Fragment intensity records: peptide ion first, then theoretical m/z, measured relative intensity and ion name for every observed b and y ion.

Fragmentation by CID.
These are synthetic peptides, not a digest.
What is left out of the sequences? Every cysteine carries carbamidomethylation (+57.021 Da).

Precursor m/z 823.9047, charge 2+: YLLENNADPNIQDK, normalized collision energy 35
[262.140,2%] <y2>, [277.155,5%] <b2>, [390.198,14%] <y3>, [390.239,14%] <b3>, [415.206,1%] <y7++>, [503.282,5%] <y4>,
[507.746,1%] <y9++>, [519.281,4%] <b4>, [564.768,2%] <y10++>, [617.325,3%] <y5>, [629.289,2%] <y11++>, [633.324,3%] <b5>,
[685.831,26%] <y12++>, [714.378,100%] <y6>, [742.373,2%] <y13++>, [747.367,5%] <b6>, [829.405,9%] <y7>, [900.442,20%] <y8>,
[933.431,44%] <b8>, [1014.485,15%] <y9>, [1030.484,1%] <b9>, [1128.528,29%] <y10>, [1144.527,3%] <b10>, [1257.571,38%] <y11>,
[1257.611,38%] <b11>, [1370.655,9%] <y12>, [1385.670,5%] <b12>, [1483.739,1%] <y13>, [1500.697,4%] <b13>

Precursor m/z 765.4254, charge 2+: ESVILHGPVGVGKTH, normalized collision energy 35
[217.082,1%] <b2>, [257.124,15%] <y2>, [316.150,6%] <b3>, [349.203,1%] <y7++>, [385.219,4%] <y3>, [417.229,1%] <b8++>,
[426.240,3%] <y9++>, [429.234,7%] <b4>, [442.241,21%] <y4>, [494.770,17%] <y10++>, [495.274,1%] <b10++>, [541.309,4%] <y5>,
[542.318,5%] <b5>, [551.312,9%] <y11++>, [573.319,3%] <b12++>, [598.331,29%] <y6>, [607.854,16%] <y12++>, [637.367,5%] <b13++>,
[657.388,19%] <y13++>, [679.377,44%] <b6>, [687.891,41%] <b14++>, [697.399,17%] <y7>, [700.904,19%] <y14++>, [736.399,26%] <b7>,
[794.452,22%] <y8>, [833.452,14%] <b8>, [851.473,100%] <y9>, [932.520,27%] <b9>, [988.532,73%] <y10>, [989.541,33%] <b10>,
[1088.610,33%] <b11>, [1101.616,25%] <y11>, [1145.631,6%] <b12>, [1214.700,1%] <y12>, [1273.726,29%] <b13>, [1313.769,1%] <y13>,
[1374.774,17%] <b14>

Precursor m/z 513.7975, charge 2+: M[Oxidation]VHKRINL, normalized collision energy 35
[246.145,5%] <y2>, [247.111,6%] <b2>, [258.169,1%] <y4++>, [322.216,1%] <y5++>, [334.687,4%] <b5++>, [359.229,2%] <y3>,
[384.170,11%] <b3>, [390.746,100%] <y6++>, [391.229,100%] <b6++>, [448.250,47%] <b7++>, [643.425,26%] <y5>, [668.366,5%] <b5>,
[780.484,33%] <y6>, [781.450,27%] <b6>, [879.552,3%] <y7>, [895.493,1%] <b7>

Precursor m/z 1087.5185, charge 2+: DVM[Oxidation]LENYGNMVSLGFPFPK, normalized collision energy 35
[362.138,5%] <b3>, [391.234,5%] <y3>, [475.222,9%] <b4>, [488.287,55%] <y4>, [496.284,3%] <y9++>, [604.265,10%] <b5>,
[618.826,9%] <y11++>, [635.355,42%] <y5>, [647.337,10%] <y12++>, [692.377,100%] <y6>, [718.308,9%] <b6>, [785.890,6%] <y14++>,
[805.461,36%] <y7>, [850.411,7%] <y15++>, [881.371,75%] <b7>, [892.493,93%] <y8>, [938.392,22%] <b8>, [980.471,75%] <y17++>,
[991.561,44%] <y9>, [1052.435,20%] <b9>, [1122.602,18%] <y10>, [1183.476,18%] <b10>, [1236.645,28%] <y11>, [1282.544,35%] <b11>,
[1293.666,89%] <y12>, [1369.576,19%] <b12>, [1456.729,29%] <y13>, [1482.660,61%] <b13>, [1539.682,22%] <b14>, [1570.772,38%] <y14>,
[1686.750,48%] <b15>, [1699.815,21%] <y15>, [1783.803,7%] <b16>, [1812.899,6%] <y16>, [1930.871,54%] <b17>

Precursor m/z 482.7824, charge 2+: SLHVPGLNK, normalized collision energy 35
[147.113,1%] <y1>, [201.123,1%] <b2>, [216.134,1%] <y4++>, [219.129,1%] <b4++>, [261.156,2%] <y2>, [296.166,1%] <b6++>,
[314.195,1%] <y6++>, [338.182,25%] <b3>, [374.240,2%] <y3>, [382.724,100%] <y7++>, [431.261,2%] <y4>, [437.251,28%] <b4>,
[439.266,3%] <y8++>, [528.314,62%] <y5>, [534.303,1%] <b5>, [591.325,1%] <b6>, [627.382,28%] <y6>, [704.409,3%] <b7>,
[764.441,10%] <y7>, [818.452,3%] <b8>

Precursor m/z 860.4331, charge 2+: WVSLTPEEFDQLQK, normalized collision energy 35
[275.171,1%] <y2>, [286.155,4%] <b2>, [373.187,3%] <b3>, [388.255,1%] <y3>, [454.230,1%] <y7++>, [486.271,2%] <b4>,
[516.314,4%] <y4>, [518.751,1%] <y8++>, [567.277,6%] <y9++>, [587.319,11%] <b5>, [617.801,3%] <y10++>, [631.341,5%] <y5>,
[684.372,1%] <b6>, [717.859,4%] <y12++>, [767.393,1%] <y13++>, [778.409,4%] <y6>, [813.414,1%] <b7>, [907.452,4%] <y7>,
[942.457,1%] <b8>, [1036.495,2%] <y8>, [1089.525,1%] <b9>, [1133.547,100%] <y9>, [1204.552,2%] <b10>, [1234.595,26%] <y10>,
[1332.611,1%] <b11>, [1347.679,3%] <y11>, [1434.711,19%] <y12>, [1445.695,2%] <b12>, [1533.780,1%] <y13>, [1573.753,2%] <b13>

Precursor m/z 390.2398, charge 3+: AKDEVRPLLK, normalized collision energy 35
[147.113,5%] <y1>, [158.087,1%] <b3++>, [187.144,1%] <y3++>, [200.139,4%] <b2>, [235.670,1%] <y4++>, [260.197,1%] <y2>,
[272.142,1%] <b5++>, [313.721,1%] <y5++>, [315.166,3%] <b3>, [350.193,3%] <b6++>, [363.255,67%] <y6++>, [373.281,2%] <y3>,
[398.719,1%] <b7++>, [427.777,9%] <y7++>, [444.209,10%] <b4>, [455.261,7%] <b8++>, [470.334,3%] <y4>, [485.290,100%] <y8++>,
[511.803,23%] <b9++>, [543.277,1%] <b5>, [549.338,15%] <y9++>, [626.435,1%] <y5>, [699.378,1%] <b6>, [725.503,1%] <y6>,
[796.431,1%] <b7>, [854.546,1%] <y7>, [909.515,1%] <b8>, [969.573,1%] <y8>

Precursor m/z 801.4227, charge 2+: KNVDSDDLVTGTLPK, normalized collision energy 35
[243.145,3%] <b2>, [244.166,33%] <y2>, [342.214,3%] <b3>, [357.250,11%] <y3>, [358.221,3%] <y7++>, [414.763,2%] <y8++>,
[444.209,1%] <b8++>, [457.241,36%] <b4>, [458.297,5%] <y4>, [472.277,1%] <y9++>, [493.743,4%] <b9++>, [515.319,21%] <y5>,
[529.790,3%] <y10++>, [544.267,13%] <b10++>, [544.273,13%] <b5>, [572.778,7%] <b11++>, [616.366,49%] <y6>, [623.302,10%] <b12++>,
[659.299,27%] <b6>, [680.354,5%] <y13++>, [715.435,25%] <y7>, [737.375,22%] <y14++>, [774.326,44%] <b7>, [828.519,40%] <y8>,
[887.411,13%] <b8>, [943.546,33%] <y9>, [986.479,39%] <b9>, [1058.573,24%] <y10>, [1087.527,10%] <b10>, [1144.548,9%] <b11>,
[1145.605,89%] <y11>, [1245.596,20%] <b12>, [1260.632,63%] <y12>, [1358.680,100%] <b13>, [1359.700,77%] <y13>, [1455.733,3%] <b14>,
[1473.743,79%] <y14>

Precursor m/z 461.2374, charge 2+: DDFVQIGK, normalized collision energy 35
[147.113,2%] <y1>, [204.134,25%] <y2>, [231.061,39%] <b2>, [272.676,1%] <y5++>, [317.218,27%] <y3>, [346.211,18%] <y6++>,
[378.130,43%] <b3>, [403.724,2%] <y7++>, [445.277,66%] <y4>, [477.198,31%] <b4>, [544.345,69%] <y5>, [605.257,12%] <b5>,
[691.414,100%] <y6>, [718.341,27%] <b6>, [775.362,6%] <b7>, [806.441,1%] <y7>

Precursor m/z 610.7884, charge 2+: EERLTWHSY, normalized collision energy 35
[182.081,3%] <y1>, [259.092,1%] <b2>, [269.113,13%] <y2>, [315.166,1%] <b5++>, [347.153,1%] <y5++>, [406.172,14%] <y3>,
[408.206,1%] <b6++>, [415.194,4%] <b3>, [476.735,59%] <b7++>, [481.746,8%] <y7++>, [520.251,100%] <b8++>, [528.278,4%] <b4>,
[546.267,35%] <y8++>, [629.325,9%] <b5>, [693.299,3%] <y5>, [806.383,2%] <y6>, [815.405,29%] <b6>, [952.464,21%] <b7>,
[962.484,1%] <y7>, [1039.496,1%] <b8>, [1091.527,1%] <y8>